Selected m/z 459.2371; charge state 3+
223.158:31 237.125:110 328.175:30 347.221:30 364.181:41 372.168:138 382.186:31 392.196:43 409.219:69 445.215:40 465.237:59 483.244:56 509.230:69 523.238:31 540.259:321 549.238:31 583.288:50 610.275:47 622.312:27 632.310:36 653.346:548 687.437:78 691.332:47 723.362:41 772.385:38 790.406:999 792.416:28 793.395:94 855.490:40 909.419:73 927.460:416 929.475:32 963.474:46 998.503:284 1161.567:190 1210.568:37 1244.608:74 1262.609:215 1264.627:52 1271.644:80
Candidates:
1) LTYAHHIMFSR | secure
Mods: none
Calculated mass: 1374.6867 Da
Matched intensity: 74%
Measured neutral mass: 1374.689 Da
Fragment matches: 409.219 is y3, 540.259 is y4, 653.346 is y5, 790.406 is y6, 927.460 is y7, 998.503 is y8, 1161.567 is y9, 1262.609 is y10, 723.362 is b6, 392.196 is y3-NH3, 523.238 is y4-NH3, 772.385 is y6-H2O, 1244.608 is y10-H2O, 372.168 is internal-YAH, 509.230 is internal-YAHH

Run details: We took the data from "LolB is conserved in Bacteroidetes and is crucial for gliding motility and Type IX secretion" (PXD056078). organism=Flavobacterium johnsoniae. Protein digestion was performed with trypsin. The peptides were measured on timsTOF Pro.